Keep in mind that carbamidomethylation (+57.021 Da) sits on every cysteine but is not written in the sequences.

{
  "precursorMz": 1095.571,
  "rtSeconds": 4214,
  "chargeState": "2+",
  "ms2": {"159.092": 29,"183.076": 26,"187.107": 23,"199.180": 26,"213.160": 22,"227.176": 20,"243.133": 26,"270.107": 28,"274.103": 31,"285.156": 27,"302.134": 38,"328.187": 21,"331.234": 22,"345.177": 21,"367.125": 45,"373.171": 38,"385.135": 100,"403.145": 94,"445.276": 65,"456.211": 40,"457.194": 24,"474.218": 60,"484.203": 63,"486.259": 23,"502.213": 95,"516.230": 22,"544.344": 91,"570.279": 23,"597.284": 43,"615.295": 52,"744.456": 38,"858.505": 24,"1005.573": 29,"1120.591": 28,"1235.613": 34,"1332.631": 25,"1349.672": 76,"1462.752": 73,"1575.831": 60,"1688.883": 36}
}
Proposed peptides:
1) EASDVILLNDDFNSIVNAIK (prob. 99%)
Mods: none
Share of listed intensity explained: 81%
Backbone bonds with an ion: 13 of 19
Neutral mass: 2189.127 Da
Order not shown by the fragments: E1-D4, S14-I15, A18-K20
Assignments: 385.135 (b4-H2O) | 502.213 (b5) | 403.145 (b4) | 544.344 (y5) | 1349.672 (y12) | 1462.752 (y13) | 445.276 (y4) | 484.203 (b5-H2O) | 1575.831 (y14) | 474.218 (a5) | 615.295 (b6) | 597.284 (b6-H2O) | 744.456 (y7) | 302.134 (int. SDV) | 373.171 (int. ASDV) | 1235.613 (y11) | 274.103 (int. ASD) | 1005.573 (y9) | 270.107 (b3-H2O) | 1120.591 (y10) | 285.156 (int. VNA) | 183.076 (b2-H2O) | 199.180 (int. IL-CO) | 1332.631 (b12) | 858.505 (y8) | 213.160 (int. VI) | 331.234 (y3) | 328.187 (int. DVI) | 227.176 (int. IL)

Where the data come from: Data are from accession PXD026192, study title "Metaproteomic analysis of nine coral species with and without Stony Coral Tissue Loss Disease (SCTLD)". Experimental condition: organism: Dichocoenia stokesii; material: coral nubbin (tissue with skeleton). Proteins were digested with trypsin. Spectra were acquired on Orbitrap Fusion Lumos.